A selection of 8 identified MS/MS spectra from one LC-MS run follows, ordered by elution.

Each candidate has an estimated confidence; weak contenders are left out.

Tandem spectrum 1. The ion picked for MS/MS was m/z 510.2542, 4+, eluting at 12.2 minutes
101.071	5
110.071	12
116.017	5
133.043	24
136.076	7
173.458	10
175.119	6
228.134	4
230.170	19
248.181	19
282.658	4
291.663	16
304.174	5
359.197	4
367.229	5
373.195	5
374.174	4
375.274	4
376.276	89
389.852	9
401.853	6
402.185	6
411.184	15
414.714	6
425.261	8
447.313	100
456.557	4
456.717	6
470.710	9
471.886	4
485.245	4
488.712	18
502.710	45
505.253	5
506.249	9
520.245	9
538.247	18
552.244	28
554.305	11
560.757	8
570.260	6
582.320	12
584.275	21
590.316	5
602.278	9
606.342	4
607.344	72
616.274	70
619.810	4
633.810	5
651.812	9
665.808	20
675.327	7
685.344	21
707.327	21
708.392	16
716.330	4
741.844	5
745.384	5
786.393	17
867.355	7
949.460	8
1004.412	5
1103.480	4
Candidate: (+229.16)-M(+15.99)DC(+57.02)SGAHVQVTC(+57.02)AK(+229.16), confident, 99%
PTMs: a TMT 6/10/11-plex tag on the N-terminus, oxidation on M1, carbamidomethylation on C3, carbamidomethylation on C12 and a TMT 6/10/11-plex tag on K14
Precursor neutral mass: 2036.988 Da
Peak labels:
| m/z | ion |
|---|---|
| 376.276 | y1 |
| 447.313 | y2 |
| 607.344 | y3 |
| 304.174 | y3 2+ |
| 708.392 | y4 |
| 867.355 | b6 |
| 1004.412 | b7 |
| 502.710 | b7 2+ |
| 1103.480 | b8 |
| 552.244 | b8 2+ |
| 616.274 | b9 2+ |
| 665.808 | b10 2+ |
| 716.330 | b11 2+ |
| 590.316 | y3-NH3 |
| 707.327 | b11-H2O 2+ |
| 228.134 | VQ internal |
| 101.071 | Q immonium |
| 110.071 | H immonium |
| 133.043 | C(cam) immonium |
| 230.170 | whole tag |
Another precursor seems to contribute: (+229.16)-HTNYTMEHIR (3+, m/z 510.93): y1 175.119, y3 425.261, y4 554.305, b3 582.320, y5 685.344, b4 745.384, y6 786.393, y7 949.460

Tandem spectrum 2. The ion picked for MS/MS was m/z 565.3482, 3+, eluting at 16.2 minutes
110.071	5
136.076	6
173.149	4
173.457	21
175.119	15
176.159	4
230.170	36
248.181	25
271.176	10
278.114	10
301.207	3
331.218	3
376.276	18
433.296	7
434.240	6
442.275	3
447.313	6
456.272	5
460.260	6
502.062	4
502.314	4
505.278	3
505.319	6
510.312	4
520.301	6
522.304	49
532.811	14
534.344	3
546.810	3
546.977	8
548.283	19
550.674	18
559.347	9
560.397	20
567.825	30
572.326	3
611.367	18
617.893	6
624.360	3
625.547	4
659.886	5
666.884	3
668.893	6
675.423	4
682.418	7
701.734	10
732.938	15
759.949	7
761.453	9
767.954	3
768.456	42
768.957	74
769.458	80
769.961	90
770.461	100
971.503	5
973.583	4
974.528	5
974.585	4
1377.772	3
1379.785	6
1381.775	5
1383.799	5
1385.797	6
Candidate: (+229.16)-TETTK(+229.16)DLAK(+229.16), fairly confident, 90%
PTMs: a TMT 6/10/11-plex tag on the N-terminus, a TMT 6/10/11-plex tag on K5 and a TMT 6/10/11-plex tag on K9
Precursor neutral mass: 1693.023 Da
Peak labels:
| m/z | ion |
|---|---|
| 376.276 | y1 |
| 447.313 | y2 |
| 560.397 | y3 |
| 675.423 | y4 |
| 617.893 | y7 2+ |
| 682.418 | y8 2+ |
| 331.218 | b1 |
| 460.260 | b2 |
| 510.312 | b5 2+ |
| 567.825 | b6 2+ |
| 659.886 | b8 2+ |
| 559.347 | prec-H2O 3+ |
| 230.170 | whole tag |

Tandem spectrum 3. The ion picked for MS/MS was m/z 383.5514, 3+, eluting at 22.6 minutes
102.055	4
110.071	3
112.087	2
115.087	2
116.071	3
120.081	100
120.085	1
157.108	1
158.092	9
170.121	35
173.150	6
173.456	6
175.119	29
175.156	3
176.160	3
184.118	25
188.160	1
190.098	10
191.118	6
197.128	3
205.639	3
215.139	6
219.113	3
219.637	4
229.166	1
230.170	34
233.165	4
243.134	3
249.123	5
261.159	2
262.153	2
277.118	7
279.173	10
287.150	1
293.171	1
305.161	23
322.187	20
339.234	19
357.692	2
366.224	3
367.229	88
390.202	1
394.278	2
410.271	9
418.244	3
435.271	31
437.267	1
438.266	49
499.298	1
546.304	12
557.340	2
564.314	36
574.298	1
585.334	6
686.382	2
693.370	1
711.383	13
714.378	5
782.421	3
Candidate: (+229.16)-HAFEIFR, confident, 99%
PTMs: a TMT 6/10/11-plex tag on the N-terminus
Precursor neutral mass: 1147.632 Da
Peak labels:
| m/z | ion |
|---|---|
| 175.119 | y1 |
| 322.187 | y2 |
| 435.271 | y3 |
| 564.314 | y4 |
| 711.383 | y5 |
| 782.421 | y6 |
| 367.229 | b1 |
| 184.118 | b1 2+ |
| 438.266 | b2 |
| 219.637 | b2 2+ |
| 585.334 | b3 |
| 293.171 | b3 2+ |
| 714.378 | b4 |
| 357.692 | b4 2+ |
| 157.108 | y1-H2O |
| 158.092 | y1-NH3 |
| 305.161 | y2-NH3 |
| 418.244 | y3-NH3 |
| 546.304 | y4-H2O |
| 693.370 | y5-H2O |
| 339.234 | a1 |
| 410.271 | a2 |
| 557.340 | a3 |
| 686.382 | a4 |
| 191.118 | AF-CO internal |
| 215.139 | EI-CO internal |
| 219.113 | AF internal |
| 233.165 | IF-CO internal |
| 243.134 | EI internal |
| 249.123 | FE-CO internal |
| 261.159 | IF internal |
| 277.118 | FE internal |
| 390.202 | FEI internal |
| 102.055 | E immonium |
| 110.071 | H immonium |
| 112.087 | R-NH3 immonium |
| 120.081 | F immonium |
| 230.170 | whole tag |

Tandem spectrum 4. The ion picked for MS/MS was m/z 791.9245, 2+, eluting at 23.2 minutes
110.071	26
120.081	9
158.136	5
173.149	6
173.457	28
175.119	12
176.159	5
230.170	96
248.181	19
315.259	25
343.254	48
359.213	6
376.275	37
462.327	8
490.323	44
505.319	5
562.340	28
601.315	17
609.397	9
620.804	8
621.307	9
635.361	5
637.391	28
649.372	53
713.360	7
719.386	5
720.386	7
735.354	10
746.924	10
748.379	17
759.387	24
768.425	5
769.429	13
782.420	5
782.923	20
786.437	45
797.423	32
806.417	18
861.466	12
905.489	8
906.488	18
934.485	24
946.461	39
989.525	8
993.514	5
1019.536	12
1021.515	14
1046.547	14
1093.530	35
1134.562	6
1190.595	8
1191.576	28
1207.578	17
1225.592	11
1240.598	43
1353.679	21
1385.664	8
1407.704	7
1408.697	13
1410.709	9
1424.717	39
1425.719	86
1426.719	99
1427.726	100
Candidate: (+229.16)-LFFC(+57.02)HSGEK(+229.16), confident, 99%
PTMs: a TMT 6/10/11-plex tag on the N-terminus, carbamidomethylation on C4 and a TMT 6/10/11-plex tag on K9
Precursor neutral mass: 1581.834 Da
Peak labels:
| m/z | ion |
|---|---|
| 376.275 | y1 |
| 505.319 | y2 |
| 562.340 | y3 |
| 649.372 | y4 |
| 786.437 | y5 |
| 946.461 | y6 |
| 1093.530 | y7 |
| 1240.598 | y8 |
| 620.804 | y8 2+ |
| 343.254 | b1 |
| 490.323 | b2 |
| 637.391 | b3 |
| 797.423 | b4 |
| 934.485 | b5 |
| 1021.515 | b6 |
| 1207.578 | b8 |
| 768.425 | y5-H2O |
| 315.259 | a1 |
| 462.327 | a2 |
| 609.397 | a3 |
| 769.429 | a4 |
| 906.488 | a5 |
| 993.514 | a6 |
| 782.923 | prec-H2O 2+ |
| 110.071 | H immonium |
| 120.081 | F immonium |
| 230.170 | whole tag |
| 621.307 | y8 2+ isotope |

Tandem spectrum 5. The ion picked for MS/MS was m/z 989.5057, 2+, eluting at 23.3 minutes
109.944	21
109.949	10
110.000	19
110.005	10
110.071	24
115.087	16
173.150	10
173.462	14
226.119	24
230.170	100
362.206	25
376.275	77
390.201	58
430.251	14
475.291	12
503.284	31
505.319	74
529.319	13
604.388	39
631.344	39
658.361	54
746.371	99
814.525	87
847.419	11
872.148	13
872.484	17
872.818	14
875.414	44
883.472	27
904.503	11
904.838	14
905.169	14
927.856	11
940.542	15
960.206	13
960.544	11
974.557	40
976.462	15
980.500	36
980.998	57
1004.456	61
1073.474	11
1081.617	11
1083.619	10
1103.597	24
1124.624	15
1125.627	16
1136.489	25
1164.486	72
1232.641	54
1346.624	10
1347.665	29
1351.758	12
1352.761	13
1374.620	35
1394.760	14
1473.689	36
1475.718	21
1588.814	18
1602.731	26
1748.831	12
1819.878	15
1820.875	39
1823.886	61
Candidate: (+229.16)-C(+57.02)LQDEEC(+57.02)PLVEK(+229.16), confident, 99%
PTMs: a TMT 6/10/11-plex tag on the N-terminus, carbamidomethylation on C1, carbamidomethylation on C7 and a TMT 6/10/11-plex tag on K12
Precursor neutral mass: 1976.997 Da
Peak labels:
| m/z | ion |
|---|---|
| 376.275 | y1 |
| 505.319 | y2 |
| 604.388 | y3 |
| 814.525 | y5 |
| 974.557 | y6 |
| 1103.597 | y7 |
| 1232.641 | y8 |
| 1347.665 | y9 |
| 1475.718 | y10 |
| 1588.814 | y11 |
| 390.201 | b1 |
| 503.284 | b2 |
| 631.344 | b3 |
| 746.371 | b4 |
| 875.414 | b5 |
| 1004.456 | b6 |
| 1164.486 | b7 |
| 1374.620 | b9 |
| 1473.689 | b10 |
| 1602.731 | b11 |
| 362.206 | a1 |
| 475.291 | a2 |
| 847.419 | a5 |
| 976.462 | a6 |
| 1136.489 | a7 |
| 1346.624 | a9 |
| 980.500 | prec-H2O 2+ |
| 980.998 | prec-NH3 2+ |
| 230.170 | whole tag |

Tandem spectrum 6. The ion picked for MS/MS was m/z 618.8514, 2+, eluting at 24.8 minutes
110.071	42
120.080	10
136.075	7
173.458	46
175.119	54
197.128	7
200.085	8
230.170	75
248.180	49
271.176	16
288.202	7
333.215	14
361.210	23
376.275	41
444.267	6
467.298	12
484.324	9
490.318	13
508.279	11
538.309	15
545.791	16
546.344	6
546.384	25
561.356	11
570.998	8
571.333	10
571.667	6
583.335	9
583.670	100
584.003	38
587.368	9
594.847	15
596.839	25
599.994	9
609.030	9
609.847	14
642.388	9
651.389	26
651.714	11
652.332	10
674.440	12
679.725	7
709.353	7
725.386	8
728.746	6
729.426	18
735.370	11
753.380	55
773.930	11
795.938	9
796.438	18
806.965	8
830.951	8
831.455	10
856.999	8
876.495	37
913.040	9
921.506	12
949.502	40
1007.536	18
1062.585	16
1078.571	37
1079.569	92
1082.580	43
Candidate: (+229.16)-MFSGTPVIR, confident, 99%
PTMs: a TMT 6/10/11-plex tag on the N-terminus
Precursor neutral mass: 1235.688 Da
Peak labels:
| m/z | ion |
|---|---|
| 175.119 | y1 |
| 288.202 | y2 |
| 484.324 | y4 |
| 642.388 | y6 |
| 729.426 | y7 |
| 876.495 | y8 |
| 361.210 | b1 |
| 508.279 | b2 |
| 652.332 | b4 |
| 753.380 | b5 |
| 949.502 | b7 |
| 1062.585 | b8 |
| 271.176 | y2-NH3 |
| 467.298 | y4-NH3 |
| 735.370 | b5-H2O |
| 333.215 | a1 |
| 725.386 | a5 |
| 921.506 | a7 |
| 609.847 | prec-H2O 2+ |
| 120.080 | F immonium |
| 230.170 | whole tag |

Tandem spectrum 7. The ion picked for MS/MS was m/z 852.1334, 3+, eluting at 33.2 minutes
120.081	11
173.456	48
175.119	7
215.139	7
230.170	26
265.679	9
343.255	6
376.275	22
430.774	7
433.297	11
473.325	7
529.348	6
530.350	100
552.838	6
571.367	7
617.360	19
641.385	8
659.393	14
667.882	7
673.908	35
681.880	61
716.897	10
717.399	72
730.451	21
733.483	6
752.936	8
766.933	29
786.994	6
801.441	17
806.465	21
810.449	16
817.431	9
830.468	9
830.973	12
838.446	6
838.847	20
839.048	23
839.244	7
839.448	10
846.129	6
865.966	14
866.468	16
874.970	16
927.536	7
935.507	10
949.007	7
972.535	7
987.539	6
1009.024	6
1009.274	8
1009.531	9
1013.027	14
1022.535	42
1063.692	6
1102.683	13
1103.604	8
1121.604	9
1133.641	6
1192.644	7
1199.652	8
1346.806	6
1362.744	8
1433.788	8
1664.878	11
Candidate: (+229.16)-K(+229.16)LC(+57.02)LMEEAVSEFEPGK(+229.16), confident, 99%
PTMs: a TMT 6/10/11-plex tag on the N-terminus, a TMT 6/10/11-plex tag on K1, carbamidomethylation on C3 and a TMT 6/10/11-plex tag on K16
Precursor neutral mass: 2553.378 Da
Peak labels:
| m/z | ion |
|---|---|
| 376.275 | y1 |
| 433.297 | y2 |
| 530.350 | y3 |
| 265.679 | y3 2+ |
| 659.393 | y4 |
| 806.465 | y5 |
| 935.507 | y6 |
| 1022.535 | y7 |
| 1121.604 | y8 |
| 1192.644 | y9 |
| 430.774 | b3 2+ |
| 552.838 | b5 2+ |
| 617.360 | b6 2+ |
| 1362.744 | b7 |
| 681.880 | b7 2+ |
| 1433.788 | b8 |
| 717.399 | b8 2+ |
| 766.933 | b9 2+ |
| 810.449 | b10 2+ |
| 874.970 | b11 2+ |
| 1013.027 | b13 2+ |
| 641.385 | y4-H2O |
| 1103.604 | y8-H2O |
| 801.441 | b10-H2O 2+ |
| 865.966 | b11-H2O 2+ |
| 846.129 | prec-H2O 3+ |
| 120.081 | F immonium |
| 230.170 | whole tag |
| 866.468 | b11-H2O 2+ isotope |
Another precursor seems to contribute: (+229.16)-LLDMDGIIVEK(+229.16) (2+, m/z 852.50): b3 571.367, b5 817.431, b7 987.539, y8 1133.641

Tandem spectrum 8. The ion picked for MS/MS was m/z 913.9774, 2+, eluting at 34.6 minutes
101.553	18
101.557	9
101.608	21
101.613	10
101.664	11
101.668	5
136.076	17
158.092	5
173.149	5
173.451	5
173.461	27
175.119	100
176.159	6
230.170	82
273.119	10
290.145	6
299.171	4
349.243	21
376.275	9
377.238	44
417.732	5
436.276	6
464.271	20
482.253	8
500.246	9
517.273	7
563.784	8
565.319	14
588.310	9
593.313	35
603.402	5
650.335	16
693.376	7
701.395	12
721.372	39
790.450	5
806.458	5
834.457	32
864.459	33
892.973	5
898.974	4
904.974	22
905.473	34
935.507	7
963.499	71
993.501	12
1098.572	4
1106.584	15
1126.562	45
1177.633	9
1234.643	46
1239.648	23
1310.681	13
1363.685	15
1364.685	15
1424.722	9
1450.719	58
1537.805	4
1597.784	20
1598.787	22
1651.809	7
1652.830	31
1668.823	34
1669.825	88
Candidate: (+229.16)-FSEGALEYLANLDR, confident, 99%
PTMs: a TMT 6/10/11-plex tag on the N-terminus
Precursor neutral mass: 1825.940 Da
Peak labels:
| m/z | ion |
|---|---|
| 175.119 | y1 |
| 290.145 | y2 |
| 517.273 | y4 |
| 588.310 | y5 |
| 701.395 | y6 |
| 864.459 | y7 |
| 993.501 | y8 |
| 1106.584 | y9 |
| 1234.643 | y11 |
| 1363.685 | y12 |
| 1450.719 | y13 |
| 377.238 | b1 |
| 464.271 | b2 |
| 593.313 | b3 |
| 650.335 | b4 |
| 721.372 | b5 |
| 834.457 | b6 |
| 963.499 | b7 |
| 1126.562 | b8 |
| 1239.648 | b9 |
| 1310.681 | b10 |
| 1424.722 | b11 |
| 1537.805 | b12 |
| 1652.830 | b13 |
| 158.092 | y1-NH3 |
| 273.119 | y2-NH3 |
| 500.246 | y4-NH3 |
| 349.243 | a1 |
| 436.276 | a2 |
| 565.319 | a3 |
| 693.376 | a5 |
| 806.458 | a6 |
| 935.507 | a7 |
| 1098.572 | a8 |
| 904.974 | prec-H2O 2+ |
| 905.473 | prec-NH3 2+ |
| 299.171 | LAN internal |
| 136.076 | Y immonium |
| 230.170 | whole tag |
| 1364.685 | y12 isotope |

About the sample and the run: The sample material stems from Homo sapiens. Conditions of this sample: material: sperm from semen; clinical group: normal. Cleaved with trypsin. Spectra were recorded on Orbitrap Fusion using HCD fragmentation.